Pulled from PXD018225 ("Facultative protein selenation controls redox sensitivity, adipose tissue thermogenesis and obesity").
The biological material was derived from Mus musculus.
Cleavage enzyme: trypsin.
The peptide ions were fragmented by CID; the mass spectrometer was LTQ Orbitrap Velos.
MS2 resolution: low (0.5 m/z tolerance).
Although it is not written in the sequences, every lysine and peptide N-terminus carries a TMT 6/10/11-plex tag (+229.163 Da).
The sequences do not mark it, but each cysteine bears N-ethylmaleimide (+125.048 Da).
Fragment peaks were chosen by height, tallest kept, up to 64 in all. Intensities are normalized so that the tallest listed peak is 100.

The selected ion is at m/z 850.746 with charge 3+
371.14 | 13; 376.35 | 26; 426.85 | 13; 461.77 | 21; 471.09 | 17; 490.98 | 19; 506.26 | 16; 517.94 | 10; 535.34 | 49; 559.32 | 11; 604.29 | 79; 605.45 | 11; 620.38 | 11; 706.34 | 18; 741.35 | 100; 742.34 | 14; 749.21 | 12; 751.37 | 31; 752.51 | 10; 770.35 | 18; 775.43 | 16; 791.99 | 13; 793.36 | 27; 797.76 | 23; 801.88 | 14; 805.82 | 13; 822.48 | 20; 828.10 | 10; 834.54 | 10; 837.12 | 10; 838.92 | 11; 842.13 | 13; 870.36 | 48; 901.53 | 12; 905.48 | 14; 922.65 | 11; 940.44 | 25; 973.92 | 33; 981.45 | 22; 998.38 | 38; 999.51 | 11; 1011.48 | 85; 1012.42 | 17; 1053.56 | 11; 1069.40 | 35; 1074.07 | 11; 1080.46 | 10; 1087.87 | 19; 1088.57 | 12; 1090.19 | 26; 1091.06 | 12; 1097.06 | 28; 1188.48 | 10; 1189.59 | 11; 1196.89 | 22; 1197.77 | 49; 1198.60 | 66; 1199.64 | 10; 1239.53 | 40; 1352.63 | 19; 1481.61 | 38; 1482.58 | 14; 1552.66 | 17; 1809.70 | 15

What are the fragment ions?
376.35 y1 +K, 604.29 y2 +C, 741.35 y3 +H, 371.14 y3++, 870.36 y4 +E, 998.38 y5 +Q, 1069.40 y6 +A, 535.34 y6++, 1198.60 y7 +E, 770.35 y9++ +CL, 805.82 y10++ +A, 1053.56 y14++, 1097.06 y15++ +S, 559.32 b3 +QSN, 706.34 b4 +F, 793.36 b5 +S, 940.44 b6 +F, 1011.48 b7 +A, 506.26 b7++, 1239.53 b8 +C, 620.38 b8++, 1352.63 b9 +L, 1481.61 b10 +E, 1552.66 b11 +A, 1809.70 b13 +QE, 905.48 b13++, 973.92 b14++ +H, 981.45 y5-NH3, 775.43 b5-H2O, 1087.87 b15++ or y15-H2O++, 605.45 y2 isotope, 742.34 y3 isotope, 999.51 y5 isotope, 1012.42 b7 isotope, 1199.64 y7 isotope, 1482.58 b10 isotope

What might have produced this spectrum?
QSNFSFACLEAQEHCK (prob. 0.99)

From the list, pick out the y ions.
y1, y2, y3, y4, y5, y6, y7, y9, y10, y14 and y15.

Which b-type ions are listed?
b3, b4, b5, b6, b7, b8, b9, b10, b11, b13 and b14.

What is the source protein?
Malonyl-CoA-acyl carrier protein transacylase, mitochondrial (Mcat, Q8R3F5), residues 199 to 214.